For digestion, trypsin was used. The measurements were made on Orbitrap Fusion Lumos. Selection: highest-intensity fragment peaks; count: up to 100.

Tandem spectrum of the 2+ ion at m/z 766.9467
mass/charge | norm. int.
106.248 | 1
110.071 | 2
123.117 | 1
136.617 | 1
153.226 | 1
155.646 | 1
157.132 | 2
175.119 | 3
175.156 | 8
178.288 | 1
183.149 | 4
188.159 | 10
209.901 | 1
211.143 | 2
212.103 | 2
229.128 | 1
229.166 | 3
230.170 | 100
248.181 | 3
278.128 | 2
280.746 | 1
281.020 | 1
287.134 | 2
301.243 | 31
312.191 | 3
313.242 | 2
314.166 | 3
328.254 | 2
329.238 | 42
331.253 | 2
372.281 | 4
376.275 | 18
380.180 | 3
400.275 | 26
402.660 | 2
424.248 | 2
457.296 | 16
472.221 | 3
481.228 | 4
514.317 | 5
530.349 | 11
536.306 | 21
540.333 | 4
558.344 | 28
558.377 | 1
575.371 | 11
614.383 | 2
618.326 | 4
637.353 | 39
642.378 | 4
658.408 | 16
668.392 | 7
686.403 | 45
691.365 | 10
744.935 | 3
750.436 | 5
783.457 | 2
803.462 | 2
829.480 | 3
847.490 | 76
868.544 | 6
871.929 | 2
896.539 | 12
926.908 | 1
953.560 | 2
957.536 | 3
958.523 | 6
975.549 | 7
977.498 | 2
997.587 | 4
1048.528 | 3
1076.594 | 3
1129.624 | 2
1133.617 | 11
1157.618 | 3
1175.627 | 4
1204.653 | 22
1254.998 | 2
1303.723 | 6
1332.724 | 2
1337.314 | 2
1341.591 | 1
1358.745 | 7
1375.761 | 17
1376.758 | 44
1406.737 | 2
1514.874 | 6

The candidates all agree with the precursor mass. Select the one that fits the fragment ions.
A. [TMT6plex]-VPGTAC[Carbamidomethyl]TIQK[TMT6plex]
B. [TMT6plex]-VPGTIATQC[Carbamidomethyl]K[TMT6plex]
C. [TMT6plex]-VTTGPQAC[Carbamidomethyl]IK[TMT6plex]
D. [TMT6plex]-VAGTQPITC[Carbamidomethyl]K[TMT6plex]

D, namely [TMT6plex]-VAGTQPITC[Carbamidomethyl]K[TMT6plex]. The b and y ions that match come to 4 for A, 6 for B, 4 for C and 19 for D.

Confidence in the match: 99%
What each peak is: 183.15 = int PI-CO; 211.14 = int PI; 230.17 = intact tag; 287.13 = int GTQ; 301.24 = a1; 312.19 = int PIT; 329.24 = b1; 372.28 = a2; 376.28 = y1; 400.28 = b2; 424.25 = y5++; 457.30 = b3; 472.22 = int PITC[Carbamidomethyl]; 530.35 = a4; 536.31 = y2; 540.33 = b4-H2O; 558.34 = b4; 637.35 = y3; 658.41 = a5; 668.39 = b5-H2O; 686.40 = b5; 750.44 = y4; 783.46 = b6; 829.48 = y5-H2O; 847.49 = y5; 868.54 = a7; 896.54 = b7; 957.54 = y6-H2O; 958.52 = y6-NH3; 975.55 = y6; 997.59 = b8; 1076.59 = y7; 1129.62 = a9; 1133.62 = y8; 1157.62 = b9; 1204.65 = y9